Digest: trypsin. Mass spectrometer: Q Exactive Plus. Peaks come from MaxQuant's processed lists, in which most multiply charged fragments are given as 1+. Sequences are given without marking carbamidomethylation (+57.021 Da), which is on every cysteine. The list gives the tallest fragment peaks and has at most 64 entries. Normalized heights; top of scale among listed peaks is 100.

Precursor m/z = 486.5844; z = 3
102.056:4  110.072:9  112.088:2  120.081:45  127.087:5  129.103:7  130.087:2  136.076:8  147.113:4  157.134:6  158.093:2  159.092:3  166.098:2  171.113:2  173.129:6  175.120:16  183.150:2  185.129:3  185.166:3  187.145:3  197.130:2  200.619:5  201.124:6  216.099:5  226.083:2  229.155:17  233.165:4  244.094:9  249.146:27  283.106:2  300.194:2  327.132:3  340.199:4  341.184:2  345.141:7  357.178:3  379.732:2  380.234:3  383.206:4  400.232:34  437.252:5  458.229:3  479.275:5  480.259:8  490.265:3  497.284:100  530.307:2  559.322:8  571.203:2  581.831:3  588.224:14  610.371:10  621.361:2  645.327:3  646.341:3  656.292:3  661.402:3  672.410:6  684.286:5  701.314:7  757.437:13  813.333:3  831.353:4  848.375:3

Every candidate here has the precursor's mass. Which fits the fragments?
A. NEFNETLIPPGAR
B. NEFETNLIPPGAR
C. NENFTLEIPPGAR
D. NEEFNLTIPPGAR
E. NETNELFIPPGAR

E - NETNELFIPPGAR.

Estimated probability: 99%
Fragment assignments:
immonium E	102.056
immonium R-NH3	112.088
immonium F	120.081
y1-NH3	158.093
y1	175.120
y4²⁺	200.619
a2	216.099
b2-H2O	226.083
b2	244.094
y5²⁺	249.146
b3-H2O	327.132
b3	345.141
internal-NEL	357.178
y4-NH3	383.206
y4	400.232
internal-TNEL	458.229
y5-NH3	480.259
y5	497.284
b5-NH3	571.203
b5	588.224
y6	610.371
b6-NH3	684.286
b6	701.314
y7	757.437
b7-NH3	831.353
b7	848.375